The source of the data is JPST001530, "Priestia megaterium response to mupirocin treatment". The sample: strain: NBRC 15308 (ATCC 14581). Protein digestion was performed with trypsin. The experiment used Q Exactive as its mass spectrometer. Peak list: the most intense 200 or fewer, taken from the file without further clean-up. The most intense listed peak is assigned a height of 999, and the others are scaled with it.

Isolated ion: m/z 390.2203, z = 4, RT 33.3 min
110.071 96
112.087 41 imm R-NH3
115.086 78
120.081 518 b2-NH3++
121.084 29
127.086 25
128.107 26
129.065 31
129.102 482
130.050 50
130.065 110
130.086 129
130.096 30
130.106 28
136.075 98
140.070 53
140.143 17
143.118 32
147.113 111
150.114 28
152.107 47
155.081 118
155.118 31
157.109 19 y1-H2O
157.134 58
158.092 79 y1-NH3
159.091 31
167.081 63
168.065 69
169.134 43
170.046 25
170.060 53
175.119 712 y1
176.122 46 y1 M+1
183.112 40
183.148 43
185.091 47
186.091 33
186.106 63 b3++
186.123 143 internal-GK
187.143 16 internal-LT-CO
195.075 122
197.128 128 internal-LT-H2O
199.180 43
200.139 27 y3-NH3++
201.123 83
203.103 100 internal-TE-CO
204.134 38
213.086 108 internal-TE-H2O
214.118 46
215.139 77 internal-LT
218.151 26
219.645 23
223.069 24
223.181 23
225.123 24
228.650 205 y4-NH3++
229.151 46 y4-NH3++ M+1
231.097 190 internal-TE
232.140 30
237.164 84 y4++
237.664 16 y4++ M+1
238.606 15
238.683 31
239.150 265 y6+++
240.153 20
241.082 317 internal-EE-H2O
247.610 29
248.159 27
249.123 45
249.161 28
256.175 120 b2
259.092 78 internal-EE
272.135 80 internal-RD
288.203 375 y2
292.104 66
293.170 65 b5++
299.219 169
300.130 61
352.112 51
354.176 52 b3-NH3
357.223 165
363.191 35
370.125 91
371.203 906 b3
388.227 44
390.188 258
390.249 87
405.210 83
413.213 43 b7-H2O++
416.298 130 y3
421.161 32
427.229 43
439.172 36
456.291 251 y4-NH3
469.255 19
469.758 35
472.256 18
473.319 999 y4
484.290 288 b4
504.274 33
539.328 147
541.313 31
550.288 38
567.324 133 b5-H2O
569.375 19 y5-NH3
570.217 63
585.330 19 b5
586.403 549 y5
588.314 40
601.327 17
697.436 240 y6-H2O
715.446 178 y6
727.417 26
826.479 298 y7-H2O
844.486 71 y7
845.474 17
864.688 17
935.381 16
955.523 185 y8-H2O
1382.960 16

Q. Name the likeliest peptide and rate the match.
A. VRDLTEEELGKIR, probability 99%

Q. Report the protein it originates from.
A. Small ribosomal subunit protein uS13 (rpsM, A0A0B6AT42), residues 45 to 57.

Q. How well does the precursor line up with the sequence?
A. By calculation the m/z is 390.2203, which means an error of -0.1 ppm.

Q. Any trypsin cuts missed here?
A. 2: after R2 and K11.